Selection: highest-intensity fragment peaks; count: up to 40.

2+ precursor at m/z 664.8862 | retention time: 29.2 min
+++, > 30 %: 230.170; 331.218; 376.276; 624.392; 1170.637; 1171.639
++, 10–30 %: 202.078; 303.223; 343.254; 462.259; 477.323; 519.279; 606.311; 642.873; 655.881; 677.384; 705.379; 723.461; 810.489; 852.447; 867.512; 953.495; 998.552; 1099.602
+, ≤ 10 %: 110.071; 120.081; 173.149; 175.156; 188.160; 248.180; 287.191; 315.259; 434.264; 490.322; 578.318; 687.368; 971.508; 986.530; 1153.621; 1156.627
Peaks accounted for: 376.276 -> y1, 477.323 -> y2, 624.392 -> y3, 723.461 -> y4, 810.489 -> y5, 867.512 -> y6, 434.264 -> y6++, 998.552 -> y7, 331.218 -> b1, 462.259 -> b2, 519.279 -> b3, 606.311 -> b4, 705.379 -> b5, 852.447 -> b6, 953.495 -> b7, 687.368 -> b5-H2O, 303.223 -> a1, 578.318 -> a4, 677.384 -> a5, 655.881 -> parent-H2O++, 120.081 -> imm. F, 230.170 -> whole tag
Top hit: (+229.16)-TMGSVFTK(+229.16)
Estimated probability: 99%
Runners-up: -
Chemical formula: C54[13C]8H103N11[15N]2O16S
Monoisotopic mass: 1327.7576 Da
Mass error: +0.2 ppm
Bonds covered: 7 of 7
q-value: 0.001
Measured neutral mass: 1327.758 Da
Peptide ends: one end was not made by the enzyme

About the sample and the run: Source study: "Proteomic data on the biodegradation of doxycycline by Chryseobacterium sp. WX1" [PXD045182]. Material from Chryseobacterium sp. P567 was analysed. Sample details: strain: WX1; material: cells; time: 24 h; medium: doxycycline degradation medium. Proteins were subjected to digestion with trypsin. Spectra were acquired by HCD fragmentation; the instrument was Orbitrap Exploris 480.